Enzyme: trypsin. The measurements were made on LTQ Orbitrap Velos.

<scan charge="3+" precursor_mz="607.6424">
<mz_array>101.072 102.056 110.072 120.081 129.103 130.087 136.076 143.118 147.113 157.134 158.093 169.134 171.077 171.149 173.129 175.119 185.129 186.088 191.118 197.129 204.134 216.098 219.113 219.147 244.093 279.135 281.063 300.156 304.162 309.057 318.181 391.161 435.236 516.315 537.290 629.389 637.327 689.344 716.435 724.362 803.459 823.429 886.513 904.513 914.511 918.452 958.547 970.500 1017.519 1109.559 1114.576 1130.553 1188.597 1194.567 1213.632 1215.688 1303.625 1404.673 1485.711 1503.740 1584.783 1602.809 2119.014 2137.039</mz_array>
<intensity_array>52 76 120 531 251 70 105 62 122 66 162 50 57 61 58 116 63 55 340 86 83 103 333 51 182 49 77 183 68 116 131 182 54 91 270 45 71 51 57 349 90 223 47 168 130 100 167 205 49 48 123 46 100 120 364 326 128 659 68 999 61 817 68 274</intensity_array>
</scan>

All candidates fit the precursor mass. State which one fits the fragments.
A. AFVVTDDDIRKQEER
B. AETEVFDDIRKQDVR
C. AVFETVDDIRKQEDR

A - AFVVTDDDIRKQEER. How many b and y ions does each candidate match? 11 for A, 1 for B and 4 for C.

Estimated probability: 0.99
Marked peaks: Imm-Q = 101.072; Imm-E = 102.056; Imm-F = 120.081; y1-NH3 = 158.093; y1 = 175.119; a2 = 191.118; b2 = 219.113; y2 = 304.162; b3 = 318.181; y8++ = 537.290; y7 = 958.547; y9 = 1188.597; y10 = 1303.625; y11 = 1404.673; y12 = 1503.740; y13 = 1602.809